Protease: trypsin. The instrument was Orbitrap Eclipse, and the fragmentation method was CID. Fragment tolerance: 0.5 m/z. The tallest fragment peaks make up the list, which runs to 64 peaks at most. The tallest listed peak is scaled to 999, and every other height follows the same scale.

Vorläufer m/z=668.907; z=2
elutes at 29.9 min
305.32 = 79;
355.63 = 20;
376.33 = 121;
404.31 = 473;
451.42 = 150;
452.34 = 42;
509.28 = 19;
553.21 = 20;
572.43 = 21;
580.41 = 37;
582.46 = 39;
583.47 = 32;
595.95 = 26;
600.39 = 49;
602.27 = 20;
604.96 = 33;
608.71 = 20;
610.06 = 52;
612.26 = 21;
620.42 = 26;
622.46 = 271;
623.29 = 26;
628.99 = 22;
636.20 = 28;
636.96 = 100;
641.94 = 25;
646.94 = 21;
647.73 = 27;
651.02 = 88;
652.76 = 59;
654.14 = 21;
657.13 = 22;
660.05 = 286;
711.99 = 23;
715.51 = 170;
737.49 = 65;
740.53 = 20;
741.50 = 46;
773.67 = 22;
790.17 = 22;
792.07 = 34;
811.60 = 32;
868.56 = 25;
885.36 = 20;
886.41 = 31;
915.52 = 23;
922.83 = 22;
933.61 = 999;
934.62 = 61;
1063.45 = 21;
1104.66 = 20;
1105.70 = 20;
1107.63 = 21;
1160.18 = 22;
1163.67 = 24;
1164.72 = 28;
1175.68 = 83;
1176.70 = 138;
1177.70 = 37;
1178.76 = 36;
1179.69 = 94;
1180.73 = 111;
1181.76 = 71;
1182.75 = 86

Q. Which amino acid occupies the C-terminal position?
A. The residue is lysine (K).

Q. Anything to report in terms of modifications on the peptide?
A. Yes, this peptide has a TMTpro tag on the N-terminus and a TMTpro tag on K7.

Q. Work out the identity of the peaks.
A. a1 at 376.33, b1 at 404.31, y1 at 451.42, y1 isotope at 452.34, a3 at 572.43, b3-H2O at 582.46, b3 at 600.39, y3 at 622.46, y3 isotope at 623.29, precursor-H2O++ at 660.05, b4 at 715.51, y4 at 737.49, b6-H2O at 868.56, y6-H2O at 915.52, y6 at 933.61, y6 isotope at 934.62

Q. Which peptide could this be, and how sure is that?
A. (+304.21)-VPVDGNK(+304.21)
Posterior probability: 0.85

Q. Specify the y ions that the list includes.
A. y1, y3, y4 and y6.

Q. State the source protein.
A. CTP synthase 2 (CTPS2, Q9NRF8), residues 131 to 137.